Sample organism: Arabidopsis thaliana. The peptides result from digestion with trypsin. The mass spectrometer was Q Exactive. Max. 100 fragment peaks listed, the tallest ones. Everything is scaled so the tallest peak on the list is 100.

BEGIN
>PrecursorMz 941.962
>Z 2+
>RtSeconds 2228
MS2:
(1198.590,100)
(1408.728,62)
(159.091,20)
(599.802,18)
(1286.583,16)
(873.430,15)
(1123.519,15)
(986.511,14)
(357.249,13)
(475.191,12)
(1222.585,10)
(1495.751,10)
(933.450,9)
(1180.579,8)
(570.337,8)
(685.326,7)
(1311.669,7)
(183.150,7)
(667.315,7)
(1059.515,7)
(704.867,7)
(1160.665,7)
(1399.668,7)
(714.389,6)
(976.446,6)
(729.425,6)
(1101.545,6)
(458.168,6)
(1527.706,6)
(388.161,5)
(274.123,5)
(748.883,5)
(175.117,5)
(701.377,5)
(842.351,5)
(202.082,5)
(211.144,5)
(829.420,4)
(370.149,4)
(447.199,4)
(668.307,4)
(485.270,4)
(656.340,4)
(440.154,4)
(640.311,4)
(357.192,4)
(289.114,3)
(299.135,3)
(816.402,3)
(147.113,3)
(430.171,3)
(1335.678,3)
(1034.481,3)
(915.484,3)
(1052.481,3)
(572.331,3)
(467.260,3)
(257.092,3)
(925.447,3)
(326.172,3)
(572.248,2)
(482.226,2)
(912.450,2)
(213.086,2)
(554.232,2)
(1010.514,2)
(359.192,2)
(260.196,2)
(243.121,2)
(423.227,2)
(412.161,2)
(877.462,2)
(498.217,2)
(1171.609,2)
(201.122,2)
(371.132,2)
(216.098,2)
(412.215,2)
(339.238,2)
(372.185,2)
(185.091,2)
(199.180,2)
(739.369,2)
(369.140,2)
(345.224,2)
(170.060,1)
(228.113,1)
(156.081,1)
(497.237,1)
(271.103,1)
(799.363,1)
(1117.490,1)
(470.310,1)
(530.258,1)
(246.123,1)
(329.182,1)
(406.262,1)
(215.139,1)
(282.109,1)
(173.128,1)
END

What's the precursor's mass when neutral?
(m/z − 1.00728) × 2 = 1881.909 Da.

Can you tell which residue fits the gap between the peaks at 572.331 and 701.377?
The spacing comes out at 129.046. That corresponds to glutamate (E), residue mass 129.043.

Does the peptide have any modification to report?
Modifications to report: none.

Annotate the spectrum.
m/z 147.113: y1 +K
m/z 260.196: y2 +L
m/z 357.249: y3 +P
m/z 572.331: y5 +NT
m/z 701.377: y6 +E
m/z 816.402: y7 +D
m/z 873.430: y8 +G
m/z 986.511: y9 +L
m/z 1101.545: y10 +D
m/z 1198.590: y11 +P
m/z 599.802: y11(2+)
m/z 1311.669: y12 +L
m/z 656.340: y12(2+)
m/z 1408.728: y13 +P
m/z 704.867: y13(2+)
m/z 1495.751: y14 +S
m/z 274.123: b2 +WS
m/z 388.161: b3 +N
m/z 475.191: b4 +S
m/z 572.248: b5 +P
m/z 685.326: b6 +L
m/z 339.238: y3-H2O
m/z 1180.579: y11-H2O
m/z 739.369: y14-H2O(2+)
m/z 370.149: b3-H2O
m/z 371.132: b3-NH3
m/z 458.168: b4-NH3
m/z 554.232: b5-H2O
m/z 667.315: b6-H2O
m/z 668.307: b6-NH3
m/z 246.123: a2
m/z 447.199: a4
m/z 933.450: precursor-NH3(2+)
m/z 183.150: internal-PL-CO
m/z 185.091: internal-SP
m/z 202.082: internal-SN
m/z 211.144: internal-PL
m/z 213.086: internal-PD
m/z 216.098: internal-NT
m/z 271.103: internal-SNS-H2O
m/z 289.114: internal-SNS
m/z 299.135: internal-NSP
m/z 326.172: internal-LPD
m/z 412.215: internal-NSPL
m/z 498.217: internal-PDLGD
m/z 159.091: Imm-W

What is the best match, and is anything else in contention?
WSNSPLPDLGDENTPLK, 0.99
Probably mixed in: VGLSGALYFM[+15.9949]DGSPQAVR [z=2] - y1 175.117, y3 345.224, b6 485.270, y5 570.337, y7 714.389, y9 976.446, y10 1123.519, y11 1286.583, y12 1399.668